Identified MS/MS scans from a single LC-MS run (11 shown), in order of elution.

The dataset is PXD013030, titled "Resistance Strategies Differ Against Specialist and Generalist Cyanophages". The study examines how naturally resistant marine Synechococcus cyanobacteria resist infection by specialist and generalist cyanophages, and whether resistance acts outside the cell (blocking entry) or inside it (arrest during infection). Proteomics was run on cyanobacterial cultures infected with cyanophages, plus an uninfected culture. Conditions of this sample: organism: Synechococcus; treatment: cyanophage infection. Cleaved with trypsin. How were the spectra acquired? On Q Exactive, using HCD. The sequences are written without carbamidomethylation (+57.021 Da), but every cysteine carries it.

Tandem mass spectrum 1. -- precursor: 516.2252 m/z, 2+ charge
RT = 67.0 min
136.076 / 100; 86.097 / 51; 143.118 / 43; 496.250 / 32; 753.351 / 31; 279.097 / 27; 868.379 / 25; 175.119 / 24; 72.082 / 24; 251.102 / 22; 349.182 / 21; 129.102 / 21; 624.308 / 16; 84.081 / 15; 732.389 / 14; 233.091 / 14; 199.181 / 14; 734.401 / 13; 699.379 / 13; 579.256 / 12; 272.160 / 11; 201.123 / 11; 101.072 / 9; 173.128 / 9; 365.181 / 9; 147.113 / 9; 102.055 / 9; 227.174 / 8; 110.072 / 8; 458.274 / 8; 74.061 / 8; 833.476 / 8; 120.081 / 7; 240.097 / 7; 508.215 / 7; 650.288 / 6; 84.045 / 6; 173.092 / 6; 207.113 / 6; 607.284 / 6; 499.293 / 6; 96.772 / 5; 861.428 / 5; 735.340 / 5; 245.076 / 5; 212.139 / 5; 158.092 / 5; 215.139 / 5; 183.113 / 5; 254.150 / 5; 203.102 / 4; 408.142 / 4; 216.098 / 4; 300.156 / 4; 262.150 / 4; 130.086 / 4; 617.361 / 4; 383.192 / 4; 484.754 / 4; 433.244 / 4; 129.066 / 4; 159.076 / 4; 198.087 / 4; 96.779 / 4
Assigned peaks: y1 +R 175.119, y2 +S 262.150, y3 +S 349.182, y4 +F 496.250, y5 +Q 624.308, y6 +E 753.351, y7 +D 868.379, b2 +YD 279.097, b3 +E 408.142, y1-NH3 158.092, y5-NH3 607.284, y6-H2O 735.340, a2 251.102, internal DE 245.076, Imm-E-H2O 84.045, Imm-Q 101.072, Imm-E 102.055, Imm-F 120.081, Imm-Y 136.076
Peptide call: YDEQFSSR
Reliability: 0.99
Also possible: none close
Theoretical neutral mass: 1030.4356 Da
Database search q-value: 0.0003
Observed mass: 1030.436 Da

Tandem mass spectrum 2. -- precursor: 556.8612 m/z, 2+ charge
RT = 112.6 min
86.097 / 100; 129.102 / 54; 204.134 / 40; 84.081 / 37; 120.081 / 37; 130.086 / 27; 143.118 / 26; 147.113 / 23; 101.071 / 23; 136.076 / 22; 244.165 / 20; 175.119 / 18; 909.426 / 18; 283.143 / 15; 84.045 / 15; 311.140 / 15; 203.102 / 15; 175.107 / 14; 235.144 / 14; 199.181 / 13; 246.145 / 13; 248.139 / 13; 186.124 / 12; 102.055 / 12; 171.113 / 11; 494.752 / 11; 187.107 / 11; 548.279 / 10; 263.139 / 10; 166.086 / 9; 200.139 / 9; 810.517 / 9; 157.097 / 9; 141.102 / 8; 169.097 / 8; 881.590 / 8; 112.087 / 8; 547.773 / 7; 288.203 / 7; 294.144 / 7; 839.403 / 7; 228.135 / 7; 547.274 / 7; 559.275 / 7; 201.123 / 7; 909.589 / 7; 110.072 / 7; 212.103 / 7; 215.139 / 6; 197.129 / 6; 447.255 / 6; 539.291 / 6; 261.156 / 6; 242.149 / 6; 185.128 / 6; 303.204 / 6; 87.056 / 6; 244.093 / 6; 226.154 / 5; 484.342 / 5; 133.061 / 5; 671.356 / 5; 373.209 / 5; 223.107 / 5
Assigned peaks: y1 +K 147.113, y2 +G 204.134, y3 +V 303.204, y5 +GS 447.255, b8 810.517, b9 +V 909.589, y1-H2O 129.102, y1-NH3 130.086, y2-H2O 186.124, y2-NH3 187.107, y4-NH3 373.209, a9 881.590, Imm-K-NH3 84.081, Imm-L/I 86.097, Imm-R-NH3 112.087
Peptide call: RLIALVGSVGK
Reliability: 0.90
Also possible: none close
Theoretical neutral mass: 1111.7077 Da
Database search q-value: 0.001
Observed mass: 1111.708 Da

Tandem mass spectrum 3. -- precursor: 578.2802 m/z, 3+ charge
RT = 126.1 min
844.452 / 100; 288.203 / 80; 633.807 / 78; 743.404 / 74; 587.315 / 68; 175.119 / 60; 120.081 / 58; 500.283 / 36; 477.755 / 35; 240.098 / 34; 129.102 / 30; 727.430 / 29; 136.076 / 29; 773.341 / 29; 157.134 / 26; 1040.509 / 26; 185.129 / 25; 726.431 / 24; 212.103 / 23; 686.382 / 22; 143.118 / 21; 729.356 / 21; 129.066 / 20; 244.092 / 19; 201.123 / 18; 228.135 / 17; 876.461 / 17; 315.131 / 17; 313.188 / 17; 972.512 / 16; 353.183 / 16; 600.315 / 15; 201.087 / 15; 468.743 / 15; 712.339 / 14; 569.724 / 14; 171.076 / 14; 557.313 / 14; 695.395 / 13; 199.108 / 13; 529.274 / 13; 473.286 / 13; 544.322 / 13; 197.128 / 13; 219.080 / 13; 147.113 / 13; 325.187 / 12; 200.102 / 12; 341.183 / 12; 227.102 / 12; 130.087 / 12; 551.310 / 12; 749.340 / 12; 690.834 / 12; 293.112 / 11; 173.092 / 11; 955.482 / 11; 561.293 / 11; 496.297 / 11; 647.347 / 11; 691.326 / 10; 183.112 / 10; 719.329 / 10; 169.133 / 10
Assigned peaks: y1 +R 175.119, y4 +ALH 496.297, y6 +AQ 695.395, y9 +SEE 1040.509, y11^2 +PE 633.807, y12^2 +N 690.834, b2 +[Gln->pyro-Glu]-QQ 240.098, b3 +L 353.183, a2 212.103, a3 325.187
Peptide call: [Gln->pyro-Glu]-QQLNPESEEAQALHR
Reliability: 0.98
Also possible: none close
Theoretical neutral mass: 1731.8176 Da
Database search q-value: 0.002
Observed mass: 1731.819 Da

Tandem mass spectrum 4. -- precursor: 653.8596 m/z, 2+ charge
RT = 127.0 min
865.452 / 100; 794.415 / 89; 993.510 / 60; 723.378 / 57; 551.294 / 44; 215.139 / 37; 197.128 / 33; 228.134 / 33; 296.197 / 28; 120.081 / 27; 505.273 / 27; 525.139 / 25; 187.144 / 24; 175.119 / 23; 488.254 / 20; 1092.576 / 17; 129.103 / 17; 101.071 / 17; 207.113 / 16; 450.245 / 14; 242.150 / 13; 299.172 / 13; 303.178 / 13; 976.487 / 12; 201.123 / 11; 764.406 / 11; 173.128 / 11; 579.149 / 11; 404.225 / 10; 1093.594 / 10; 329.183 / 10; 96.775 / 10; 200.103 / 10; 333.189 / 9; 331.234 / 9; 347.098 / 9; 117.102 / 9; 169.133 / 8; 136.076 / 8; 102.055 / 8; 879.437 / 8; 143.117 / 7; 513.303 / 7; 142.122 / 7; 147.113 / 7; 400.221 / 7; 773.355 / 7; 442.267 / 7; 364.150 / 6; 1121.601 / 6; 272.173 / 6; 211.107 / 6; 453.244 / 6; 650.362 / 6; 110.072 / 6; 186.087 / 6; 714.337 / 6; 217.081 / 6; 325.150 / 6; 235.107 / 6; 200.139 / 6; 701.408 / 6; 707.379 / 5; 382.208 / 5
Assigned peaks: y1 +R 175.119, y3 +SA 333.189, y4 +A 404.225, y5 +T 505.273, y7 +AF 723.378, y8 +A 794.415, y9 +A 865.452, y10 +Q 993.510, y11 +V 1092.576, b2 +LT 215.139, b4 +VQ 442.267, b5 +A 513.303, y10-NH3 976.487, b2-H2O 197.128, b3-H2O 296.197, a2 187.144, internal TV-CO 173.128, internal QA 200.103, internal VQ-CO 200.139, internal TV 201.123, internal VQ 228.134, internal VQA 299.172, internal TVQ 329.183, internal TVQA 400.221, Imm-Q 101.071, Imm-F 120.081
Peptide call: LTVQAAAFTASAR
Reliability: 0.99
Also possible: none close
Theoretical neutral mass: 1305.7041 Da
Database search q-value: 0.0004
Observed mass: 1305.705 Da

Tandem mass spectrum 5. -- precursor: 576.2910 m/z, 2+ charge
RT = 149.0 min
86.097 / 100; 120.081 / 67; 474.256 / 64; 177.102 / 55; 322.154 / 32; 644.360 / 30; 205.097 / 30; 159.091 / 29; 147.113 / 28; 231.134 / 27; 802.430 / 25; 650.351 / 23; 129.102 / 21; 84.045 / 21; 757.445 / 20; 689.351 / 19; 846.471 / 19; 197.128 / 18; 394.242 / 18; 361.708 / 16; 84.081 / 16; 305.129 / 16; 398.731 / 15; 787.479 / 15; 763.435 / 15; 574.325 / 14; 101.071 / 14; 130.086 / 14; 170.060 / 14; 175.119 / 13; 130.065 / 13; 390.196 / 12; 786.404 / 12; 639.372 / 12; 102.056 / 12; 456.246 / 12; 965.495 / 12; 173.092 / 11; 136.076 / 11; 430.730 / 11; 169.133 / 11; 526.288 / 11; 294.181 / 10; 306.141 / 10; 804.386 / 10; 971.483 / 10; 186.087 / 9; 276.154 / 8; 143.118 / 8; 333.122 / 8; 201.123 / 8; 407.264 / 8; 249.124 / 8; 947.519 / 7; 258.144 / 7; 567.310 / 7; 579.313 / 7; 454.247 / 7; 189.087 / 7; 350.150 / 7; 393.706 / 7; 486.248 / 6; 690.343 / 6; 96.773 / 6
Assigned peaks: y1 +K 147.113, y2 +E 276.154, y3 +N 390.196, y5 +AI 574.325, y6 +D 689.351, y7 +L 802.430, y8 +Y 965.495, b2 +WY 350.150, y1-H2O 129.102, y1-NH3 130.086, y2-H2O 258.144, y4-NH3 486.248, a2 322.154, Imm-E-H2O 84.045, Imm-K-NH3 84.081, Imm-L/I 86.097, Imm-E 102.056, Imm-Y 136.076, Imm-W 159.091
Peptide call: WYLDAINEK
Reliability: 0.99
Also possible: none close
Theoretical neutral mass: 1150.5659 Da
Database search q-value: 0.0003
Observed mass: 1150.567 Da

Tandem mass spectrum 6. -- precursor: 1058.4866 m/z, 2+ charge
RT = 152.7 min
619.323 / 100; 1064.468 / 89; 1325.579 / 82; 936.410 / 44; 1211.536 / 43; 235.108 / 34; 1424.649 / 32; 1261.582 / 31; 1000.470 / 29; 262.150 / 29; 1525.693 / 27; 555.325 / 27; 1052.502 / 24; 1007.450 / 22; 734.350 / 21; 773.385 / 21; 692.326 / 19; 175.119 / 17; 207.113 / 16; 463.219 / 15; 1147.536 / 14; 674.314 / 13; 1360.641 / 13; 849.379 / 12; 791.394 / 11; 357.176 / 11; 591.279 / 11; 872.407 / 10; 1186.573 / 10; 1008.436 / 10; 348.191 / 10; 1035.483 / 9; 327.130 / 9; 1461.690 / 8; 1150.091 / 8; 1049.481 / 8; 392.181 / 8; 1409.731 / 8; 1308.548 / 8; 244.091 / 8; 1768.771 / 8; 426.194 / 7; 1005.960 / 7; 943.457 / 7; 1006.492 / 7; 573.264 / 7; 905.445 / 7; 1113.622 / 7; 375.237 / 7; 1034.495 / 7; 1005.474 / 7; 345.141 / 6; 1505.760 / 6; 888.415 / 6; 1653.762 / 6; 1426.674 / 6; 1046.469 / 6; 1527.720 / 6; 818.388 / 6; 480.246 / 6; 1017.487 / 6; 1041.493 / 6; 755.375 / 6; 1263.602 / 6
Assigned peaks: y1 +R 175.119, y2 +S 262.150, y3 +I 375.237, y5 +PM[Oxidation] 619.323, y6 +D 734.350, y7 +D 849.379, y8 +S 936.410, y9 +A 1007.450, y10 +G 1064.468, y11 +F 1211.536, y12 +N 1325.579, y13 +V 1424.649, y14 +T 1525.693, y15 +Q 1653.762, y16 +D 1768.771, b2 +AY 235.108, b3 +L 348.191, b4 +D 463.219, b5 +Q 591.279, b6 +T 692.326, b7 +V 791.394, b8 +N 905.445, b9 +F 1052.502, y5-CH4SO 555.325, y8-CH4SO 872.407, y10-CH4SO 1000.470, y11-CH4SO 1147.536, y12-CH4SO 1261.582, y12-NH3 1308.548, y13-CH4SO 1360.641, y14-CH4SO 1461.690, b5-H2O 573.264, b6-H2O 674.314, b7-H2O 773.385, b8-NH3 888.415, b9-H2O 1034.495, b9-NH3 1035.483, a2 207.113, precursor-H2O^2 1049.481, internal DQ 244.091, internal DQT-H2O 327.130, internal DQT 345.141, internal LDQ 357.176, internal YLD 392.181
Peptide call: AYLDQTVNFGASDDPM[Oxidation]ISR
Reliability: 0.99
Also possible: none close
Theoretical neutral mass: 2114.9579 Da
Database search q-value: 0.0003
Observed mass: 2114.959 Da

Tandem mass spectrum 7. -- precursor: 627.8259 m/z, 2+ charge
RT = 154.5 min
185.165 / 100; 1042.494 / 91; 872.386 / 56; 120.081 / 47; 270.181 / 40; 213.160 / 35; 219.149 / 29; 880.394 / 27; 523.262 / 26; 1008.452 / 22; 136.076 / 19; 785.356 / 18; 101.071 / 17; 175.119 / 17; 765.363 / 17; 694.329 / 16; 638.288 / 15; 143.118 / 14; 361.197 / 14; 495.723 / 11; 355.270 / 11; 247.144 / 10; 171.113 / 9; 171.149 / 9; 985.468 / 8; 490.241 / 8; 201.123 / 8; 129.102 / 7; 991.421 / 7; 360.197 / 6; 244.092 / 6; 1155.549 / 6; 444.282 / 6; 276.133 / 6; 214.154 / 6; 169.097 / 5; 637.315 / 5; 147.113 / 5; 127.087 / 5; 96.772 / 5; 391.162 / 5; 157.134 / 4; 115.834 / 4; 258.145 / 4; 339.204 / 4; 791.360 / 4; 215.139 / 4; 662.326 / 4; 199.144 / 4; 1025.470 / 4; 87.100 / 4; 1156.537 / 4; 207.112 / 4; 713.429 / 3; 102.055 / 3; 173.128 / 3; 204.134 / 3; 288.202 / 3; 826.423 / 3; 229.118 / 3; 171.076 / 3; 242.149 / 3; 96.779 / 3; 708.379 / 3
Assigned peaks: y1 +R 175.119, y3 +GQ 360.197, y4 +Y 523.262, y5 +D 638.288, y6 +F 785.356, y7 +S 872.386, y8 +L 985.468, y9 +G 1042.494, b2 +VI 213.160, b3 +G 270.181, y9-NH3 1025.470, a2 185.165, internal IG-CO 143.118, internal IG 171.113, internal LS-CO 173.128, internal LS 201.123, internal GLS 258.145, Imm-Q 101.071, Imm-F 120.081, Imm-Y 136.076
Peptide call: VIGLSFDYGQR
Reliability: 0.99
Also possible: none close
Theoretical neutral mass: 1253.6404 Da
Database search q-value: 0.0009
Observed mass: 1253.637 Da
Another precursor seems to contribute: VFQDAGFEWR/2 at m/z 627.80, with b2 247.144, y2 361.197, y3 490.241, y5 694.329, y6 765.363, y7 880.394, y8 1008.452

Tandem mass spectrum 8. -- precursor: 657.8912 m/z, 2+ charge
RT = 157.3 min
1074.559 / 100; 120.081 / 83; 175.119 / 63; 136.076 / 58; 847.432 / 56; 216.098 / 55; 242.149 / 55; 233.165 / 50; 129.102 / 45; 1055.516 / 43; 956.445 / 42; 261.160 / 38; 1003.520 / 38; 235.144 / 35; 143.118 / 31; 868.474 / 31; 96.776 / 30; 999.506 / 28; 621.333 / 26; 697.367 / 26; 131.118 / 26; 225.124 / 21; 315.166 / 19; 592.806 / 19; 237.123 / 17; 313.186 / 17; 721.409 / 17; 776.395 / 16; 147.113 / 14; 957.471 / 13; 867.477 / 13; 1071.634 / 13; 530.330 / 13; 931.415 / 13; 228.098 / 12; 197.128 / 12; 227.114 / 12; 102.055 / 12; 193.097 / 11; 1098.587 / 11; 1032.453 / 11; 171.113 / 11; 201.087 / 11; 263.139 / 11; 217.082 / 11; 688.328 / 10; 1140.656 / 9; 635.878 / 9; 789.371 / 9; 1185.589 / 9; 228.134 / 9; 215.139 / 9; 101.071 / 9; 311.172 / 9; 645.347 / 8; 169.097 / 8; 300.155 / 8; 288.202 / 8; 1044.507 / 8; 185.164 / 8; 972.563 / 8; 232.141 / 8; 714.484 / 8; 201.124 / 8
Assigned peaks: y1 +R 175.119, y2 +L 288.202, y6 714.484, y8 +EE 972.563, y9 +V 1071.634, b10 1140.656, b2-NH3 227.114, Imm-E 102.055
Peptide call: SRVEEVLTILR
Reliability: 0.90
Also possible: none close
Theoretical neutral mass: 1313.7667 Da
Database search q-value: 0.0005
Observed mass: 1313.768 Da

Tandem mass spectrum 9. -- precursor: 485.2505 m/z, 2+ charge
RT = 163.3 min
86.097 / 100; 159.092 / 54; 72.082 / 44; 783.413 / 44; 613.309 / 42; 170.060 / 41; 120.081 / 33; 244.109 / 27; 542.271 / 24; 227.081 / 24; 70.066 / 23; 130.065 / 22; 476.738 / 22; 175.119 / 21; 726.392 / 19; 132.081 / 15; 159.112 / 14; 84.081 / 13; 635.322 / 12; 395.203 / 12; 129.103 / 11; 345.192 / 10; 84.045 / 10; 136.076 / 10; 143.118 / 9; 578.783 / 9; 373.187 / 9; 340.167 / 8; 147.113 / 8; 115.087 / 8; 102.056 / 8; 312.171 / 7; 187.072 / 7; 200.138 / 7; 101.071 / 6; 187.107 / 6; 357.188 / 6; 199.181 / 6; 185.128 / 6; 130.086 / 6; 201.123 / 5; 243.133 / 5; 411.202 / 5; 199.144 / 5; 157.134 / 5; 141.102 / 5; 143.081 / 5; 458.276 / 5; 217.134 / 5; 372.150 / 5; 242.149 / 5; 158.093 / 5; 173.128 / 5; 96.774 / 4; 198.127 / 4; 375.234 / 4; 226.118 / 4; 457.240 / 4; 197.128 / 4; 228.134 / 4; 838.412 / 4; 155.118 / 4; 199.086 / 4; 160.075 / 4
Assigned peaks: y1 +R 175.119, y3 +GY 395.203, y4 +F 542.271, y5 +A 613.309, y6 +L 726.392, y7 +G 783.413, b2 +WG 244.109, b3 +L 357.188, y1-NH3 158.093, precursor-NH3^2 476.738, internal LA-CO 157.134, internal LA 185.128, internal GLA 242.149, Imm-L/I 86.097, Imm-F 120.081, Imm-Y 136.076, Imm-W 159.092
Peptide call: WGLAFGYR
Reliability: 0.99
Also possible: none close
Theoretical neutral mass: 968.4868 Da
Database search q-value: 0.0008
Observed mass: 968.486 Da

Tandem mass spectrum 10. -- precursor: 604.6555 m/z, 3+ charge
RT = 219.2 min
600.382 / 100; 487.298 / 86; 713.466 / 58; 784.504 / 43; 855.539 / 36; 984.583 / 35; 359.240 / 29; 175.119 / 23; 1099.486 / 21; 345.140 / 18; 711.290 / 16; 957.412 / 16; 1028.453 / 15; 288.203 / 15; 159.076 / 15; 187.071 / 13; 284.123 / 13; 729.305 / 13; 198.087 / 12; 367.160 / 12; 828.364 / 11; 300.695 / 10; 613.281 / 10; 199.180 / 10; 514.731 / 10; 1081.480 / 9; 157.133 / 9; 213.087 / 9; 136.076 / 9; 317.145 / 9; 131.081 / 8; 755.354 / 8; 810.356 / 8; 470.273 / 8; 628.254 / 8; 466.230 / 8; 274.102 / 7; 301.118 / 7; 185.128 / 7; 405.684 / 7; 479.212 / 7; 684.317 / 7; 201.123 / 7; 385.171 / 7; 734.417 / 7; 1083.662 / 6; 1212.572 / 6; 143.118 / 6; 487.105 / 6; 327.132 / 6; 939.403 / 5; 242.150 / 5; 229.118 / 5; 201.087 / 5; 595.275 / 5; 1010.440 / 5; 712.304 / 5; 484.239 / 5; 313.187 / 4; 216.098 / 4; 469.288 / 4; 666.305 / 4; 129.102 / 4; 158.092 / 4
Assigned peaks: y1 +R 175.119, y2 +L 288.203, y3 +A 359.240, y4 +Q 487.298, y5 +I 600.382, y5^2 300.695, y6 +L 713.466, y7 +A 784.504, y8 +A 855.539, y9 +E 984.583, y14^2 734.417, b2 +AS 159.076, b3 +G 216.098, b4 +E 345.140, b7 +PDA 628.254, b8 +T 729.305, b10 +VE 957.412, b11 +A 1028.453, b12 +A 1099.486, b13 +L 1212.572, y1-NH3 158.092, y4-H2O 469.288, y4-NH3 470.273, b3-H2O 198.087, b4-H2O 327.132, b8-H2O 711.290, b9-H2O 810.356, b10-H2O 939.403, b11-H2O 1010.440, b12-H2O 1081.480, a2 131.081, a4 317.145, internal AL-CO 157.133, internal AL 185.128, internal GE 187.071, internal EA 201.087, internal TV 201.123, internal PD 213.087, internal VE 229.118, internal IQ 242.150, internal SGE 274.102, internal GEP 284.123, internal IQA 313.187, internal PDAT 385.171, internal PDATV 484.239, internal PDATVE 613.281
Peptide call: ASGEPDATVEAALIQALR
Reliability: 0.99
Also possible: none close
Theoretical neutral mass: 1810.9425 Da
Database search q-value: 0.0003
Observed mass: 1810.945 Da

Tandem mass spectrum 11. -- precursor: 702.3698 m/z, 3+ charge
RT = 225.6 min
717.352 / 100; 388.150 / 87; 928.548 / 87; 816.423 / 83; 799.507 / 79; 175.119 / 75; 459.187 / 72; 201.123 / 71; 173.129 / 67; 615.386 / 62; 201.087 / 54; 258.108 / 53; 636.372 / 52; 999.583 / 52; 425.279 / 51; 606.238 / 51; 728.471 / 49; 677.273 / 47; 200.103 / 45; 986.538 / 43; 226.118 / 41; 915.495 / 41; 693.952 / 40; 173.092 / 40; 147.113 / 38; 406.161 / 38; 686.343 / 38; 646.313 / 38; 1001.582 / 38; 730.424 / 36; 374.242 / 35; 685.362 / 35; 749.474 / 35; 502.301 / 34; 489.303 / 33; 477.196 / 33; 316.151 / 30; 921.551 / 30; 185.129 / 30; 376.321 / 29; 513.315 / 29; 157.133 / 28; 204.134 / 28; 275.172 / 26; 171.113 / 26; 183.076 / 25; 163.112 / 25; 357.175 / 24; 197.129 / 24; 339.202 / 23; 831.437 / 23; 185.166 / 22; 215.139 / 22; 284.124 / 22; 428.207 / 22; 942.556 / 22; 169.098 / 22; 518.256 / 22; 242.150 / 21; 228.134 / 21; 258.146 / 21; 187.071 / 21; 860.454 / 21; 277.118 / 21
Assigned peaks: y1 +R 175.119, y4 +DLD 518.256, y5 +Q 646.313, y6 +A 717.352, y7 +V 816.423, y8 +V 915.495, y9 +A 986.538, b2 +AD 187.071, b3 +A 258.108, b4 +V 357.175, b5 +A 428.207, internal AVA 242.150
Peptide call: ADAVATLTGFTAAVVAQDLDR
Reliability: 0.99
Also possible: none close
Theoretical neutral mass: 2104.0800 Da
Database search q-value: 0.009
Observed mass: 2104.088 Da